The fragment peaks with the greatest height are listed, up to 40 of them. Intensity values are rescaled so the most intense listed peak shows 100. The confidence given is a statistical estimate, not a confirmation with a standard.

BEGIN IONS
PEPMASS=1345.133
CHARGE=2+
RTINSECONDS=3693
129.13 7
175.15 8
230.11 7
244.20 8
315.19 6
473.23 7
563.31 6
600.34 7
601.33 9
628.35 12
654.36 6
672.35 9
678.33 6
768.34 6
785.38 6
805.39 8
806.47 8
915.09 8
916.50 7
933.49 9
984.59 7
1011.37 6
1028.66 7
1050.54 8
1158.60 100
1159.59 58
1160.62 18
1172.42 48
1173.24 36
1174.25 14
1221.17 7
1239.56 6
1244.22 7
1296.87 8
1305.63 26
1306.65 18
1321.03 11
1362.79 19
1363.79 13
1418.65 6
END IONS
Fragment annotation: 563.31 y5; 805.39 y7 +QN; 933.49 y8 +Q; 1158.60 y10 +PQ; 1305.63 y11 +F; 1418.65 y12 +L; 230.11 b2 +TQ; 473.23 b4 +QD; 601.33 b5 +Q; 672.35 b6 +A; 785.38 b7 +L; 1028.66 b9 +DQ; 129.13 y1-H2O; 916.50 y8-NH3; 654.36 b6-H2O; 768.34 b7-NH3; 1011.37 b9-NH3; 1159.59 y10 isotope; 1306.65 y11 isotope
Hits:
1. TQQDQALDQDQLFPQQQNAELCK [99%]
Modified residues: none
Molecular formula: C112H177N33O42S
Theoretical neutral mass: 2688.2450 Da
Matched intensity: 54%
Backbone bonds with an ion: 12 of 22
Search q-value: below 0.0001
From protein: Mcf.2 transforming sequence (Mcf2, Q8BLE2)
Taxon: Mus musculus
Residues the ladder does not order: T1-Q2, Q3-D4, D8-Q9, D10-Q11, P14-Q15, Q17-N18, A19-K23

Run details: Origin (species): Mus musculus. Recorded for this sample: strain: TX1072 female embryonic stem cell line or derived clone; material: embryonic stem cell nuclear extract; extract: anti-FLAG immunoprecipitation, on-bead digest. Digestion protease: trypsin. How were the spectra acquired? On Orbitrap Fusion, using HCD. MS2 resolution: low (0.5 m/z tolerance).